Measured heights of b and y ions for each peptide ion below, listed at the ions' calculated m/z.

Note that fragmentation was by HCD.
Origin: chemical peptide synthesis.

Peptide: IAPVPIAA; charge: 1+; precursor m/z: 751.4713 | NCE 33
161.092 3 y2
185.128 7 b2
274.176 4 y3
282.181 54 b3
371.229 100 y4
381.250 7 b4
470.297 3 y5
478.302 8 b5
567.350 12 y6
591.386 3 b6
638.387 2 y7
662.424 1 b7

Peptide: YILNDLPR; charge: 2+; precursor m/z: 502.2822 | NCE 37
175.119 13 y1
272.172 20 y2
277.155 16 b2
385.256 46 y3
500.283 12 y4
614.326 36 y5
727.410 100 y6
840.494 11 y7

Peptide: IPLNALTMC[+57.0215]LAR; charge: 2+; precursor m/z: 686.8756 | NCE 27
175.119 7 y1
211.144 24 b2
246.156 2 y2
324.228 5 b3
359.240 2 y3
376.183 2 y6^2+
438.271 5 b4
509.308 13 b5
519.271 5 y4
581.807 1 y10^2+
622.392 1 b6
630.334 100 y11^2+
650.311 11 y5
751.359 35 y6
864.443 27 y7
935.480 18 y8
1049.523 39 y9
1162.607 23 y10
1259.660 9 y11

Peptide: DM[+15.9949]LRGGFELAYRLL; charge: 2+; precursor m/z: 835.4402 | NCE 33
263.070 40 b2
564.350 20 y4
635.388 20 y5
704.409 20 y12^2+
713.351 40 b12^2+
748.472 40 y6
777.927 100 y13^2+
922.409 20 b8
1106.530 20 b10
1138.625 80 y10

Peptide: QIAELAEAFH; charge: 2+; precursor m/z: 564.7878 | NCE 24
156.077 29 y1
242.150 56 b2
287.635 1 y5^2+
303.145 15 y2
313.187 12 b3
344.177 4 y6^2+
374.182 27 y3
408.698 7 y7^2+
442.230 9 b4
444.217 17 y8^2+
500.759 2 y9^2+
503.225 37 y4
555.314 5 b5
574.262 100 y5
626.351 2 b6
687.346 58 y6
755.393 1 b7
816.389 20 y7
887.426 60 y8
1000.510 2 y9

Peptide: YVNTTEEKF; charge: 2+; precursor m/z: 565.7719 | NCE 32
166.086 7 y1
263.139 40 b2
294.181 23 y2
377.182 9 b3
423.224 15 y3
478.230 2 b4
552.266 10 y4
653.314 18 y5
754.362 19 y6
868.405 100 y7
967.473 18 y8

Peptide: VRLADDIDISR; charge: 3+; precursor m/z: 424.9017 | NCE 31
175.119 13 y1
256.177 3 b2
262.151 20 y2
278.166 2 b5^2+
335.680 4 b6^2+
369.261 1 b3
375.235 31 y3
440.298 4 b4
490.262 81 y4
555.325 12 b5
670.352 100 b6
718.373 1 y6
783.436 2 b7
898.463 6 b8

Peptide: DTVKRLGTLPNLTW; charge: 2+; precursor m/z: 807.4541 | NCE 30
205.097 43 y1
217.082 18 b2
306.145 74 y2
419.229 5 y3
444.245 3 b4
492.795 8 b9^2+
533.272 2 y4
541.322 10 b10^2+
598.343 81 b11^2+
600.346 9 b5
630.325 65 y5
654.885 79 b12^2+
699.417 13 y12^2+
705.409 65 b13^2+
713.430 5 b6
743.409 7 y6
749.941 2 y13^2+
770.452 2 b7
871.500 12 b8
984.584 100 b9
1081.636 4 b10
1170.663 5 y10
1195.679 23 b11
1308.763 23 b12
1397.826 2 y12
1409.811 5 b13

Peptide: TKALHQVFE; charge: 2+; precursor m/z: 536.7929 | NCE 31
148.060 100 y1
230.150 20 b2
295.129 83 y2
301.187 6 b3
340.198 32 b6^2+
389.732 32 b7^2+
394.197 2 y3
463.266 23 b8^2+
486.269 7 y8^2+
522.256 7 y4
551.330 18 b5
659.315 13 y5
679.389 17 b6
778.457 36 b7
843.436 20 y7
925.525 8 b8

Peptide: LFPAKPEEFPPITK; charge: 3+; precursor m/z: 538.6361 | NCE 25
248.160 2 y2
261.160 16 b2
278.179 1 y5^2+
458.297 1 y4
529.282 2 y9^2+
555.350 5 y5
593.329 5 y10^2+
628.848 3 y11^2+
677.374 100 y12^2+
702.419 1 y6
750.909 3 y13^2+
1057.556 17 y9
1059.551 3 b9